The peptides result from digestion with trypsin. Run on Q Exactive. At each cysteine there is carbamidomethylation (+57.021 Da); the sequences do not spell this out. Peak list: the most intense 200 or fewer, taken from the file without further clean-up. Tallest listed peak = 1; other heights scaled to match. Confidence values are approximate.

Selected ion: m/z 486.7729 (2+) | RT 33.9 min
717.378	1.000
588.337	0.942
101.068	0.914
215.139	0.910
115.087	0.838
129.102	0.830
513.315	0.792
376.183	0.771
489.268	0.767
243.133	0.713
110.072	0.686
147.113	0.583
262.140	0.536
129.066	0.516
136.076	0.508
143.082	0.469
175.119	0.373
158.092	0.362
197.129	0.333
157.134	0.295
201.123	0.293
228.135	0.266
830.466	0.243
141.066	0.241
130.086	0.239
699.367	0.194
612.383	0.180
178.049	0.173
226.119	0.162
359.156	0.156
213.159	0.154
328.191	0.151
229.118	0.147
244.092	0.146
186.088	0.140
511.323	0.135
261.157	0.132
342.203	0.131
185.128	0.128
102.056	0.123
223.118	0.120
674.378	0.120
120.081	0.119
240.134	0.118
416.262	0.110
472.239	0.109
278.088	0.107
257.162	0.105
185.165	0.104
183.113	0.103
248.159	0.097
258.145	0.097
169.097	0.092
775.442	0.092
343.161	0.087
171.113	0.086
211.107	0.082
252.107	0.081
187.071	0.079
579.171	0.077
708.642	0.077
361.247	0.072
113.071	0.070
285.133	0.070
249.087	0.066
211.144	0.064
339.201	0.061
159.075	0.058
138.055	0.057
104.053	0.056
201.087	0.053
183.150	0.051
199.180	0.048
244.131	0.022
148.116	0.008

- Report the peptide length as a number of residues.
  Length: 9 residues.

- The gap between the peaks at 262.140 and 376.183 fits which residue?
  The residue matching the gap of 114.043 is asparagine (N), residue mass 114.043.

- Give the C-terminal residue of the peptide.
  Lysine, symbol K.

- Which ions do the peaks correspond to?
  y1+ +K at 147.113 | y2+ +D at 262.140 | y3+ +N at 376.183 | y4+ +L at 489.268 | y5+ +V at 588.337 | y6+ +E at 717.378 | y7+ +L at 830.466 | b2+ +AA at 143.082 | y1-H2O+ at 129.102 | y1-NH3+ at 130.086 | y2-H2O+ at 244.131 | y3-NH3+ at 359.156 | y4-NH3+ at 472.239 | y6-H2O+ at 699.367 | a2+ at 115.087 | internal LEV at 342.203 | internal LND at 343.161 | Imm-E at 102.056 | y1+ M+1 at 148.116

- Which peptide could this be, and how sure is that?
  AALEVLNDK, 0.99

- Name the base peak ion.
  The peak at m/z 717.378 comes from y6+, that is, the last 6 residues (EVLNDK), charge 1+.